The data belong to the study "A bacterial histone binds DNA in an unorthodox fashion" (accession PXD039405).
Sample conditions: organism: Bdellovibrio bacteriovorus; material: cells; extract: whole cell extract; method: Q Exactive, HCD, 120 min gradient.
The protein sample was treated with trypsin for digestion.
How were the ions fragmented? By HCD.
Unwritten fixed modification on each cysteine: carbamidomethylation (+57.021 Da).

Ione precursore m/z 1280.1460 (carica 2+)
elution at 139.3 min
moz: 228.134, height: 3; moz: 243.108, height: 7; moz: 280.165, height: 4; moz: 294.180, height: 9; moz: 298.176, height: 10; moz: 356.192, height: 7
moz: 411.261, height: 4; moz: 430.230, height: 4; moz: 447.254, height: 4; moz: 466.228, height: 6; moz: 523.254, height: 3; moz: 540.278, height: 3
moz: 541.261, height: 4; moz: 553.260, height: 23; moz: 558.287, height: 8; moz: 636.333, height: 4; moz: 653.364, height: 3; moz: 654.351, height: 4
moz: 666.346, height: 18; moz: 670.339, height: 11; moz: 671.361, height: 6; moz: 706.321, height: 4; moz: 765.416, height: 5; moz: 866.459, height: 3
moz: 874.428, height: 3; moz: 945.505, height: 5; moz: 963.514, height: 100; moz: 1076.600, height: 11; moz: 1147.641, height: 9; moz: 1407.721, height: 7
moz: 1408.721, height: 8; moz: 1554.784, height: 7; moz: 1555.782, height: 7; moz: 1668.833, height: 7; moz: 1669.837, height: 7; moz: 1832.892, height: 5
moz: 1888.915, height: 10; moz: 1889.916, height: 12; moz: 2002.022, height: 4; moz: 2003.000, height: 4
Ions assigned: 228.134 internal LN, 243.108 internal NQ, 294.180 y2, 298.176 b3-H2O, 356.192 internal LNQ, 411.261 internal IPTV, 430.230 b4, 466.228 y4, 540.278 b5-H2O, 541.261 b5-NH3, 553.260 y5, 558.287 b5, 653.364 b6-H2O, 654.351 b6-NH3, 666.346 y6, 765.416 y7, 866.459 y8, 874.428 b8-NH3, 945.505 y9-H2O, 963.514 y9, 1076.600 y10, 1147.641 y11, 1407.721 y13, 1408.721 y13 isotope, 1554.784 y14, 1555.782 y14 isotope, 1668.833 y15, 1669.837 y15 isotope, 1888.915 y17, 1889.916 y17 isotope, 2002.022 y18
Matches: {"TTLNQLGYNFEMAIPTVISGDFK": 0.99}
Precursor mass error: +1.9 ppm
Explained intensity: 88%
Bond coverage: 15 of 22
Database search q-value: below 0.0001
Neutral mass: 2558.277 Da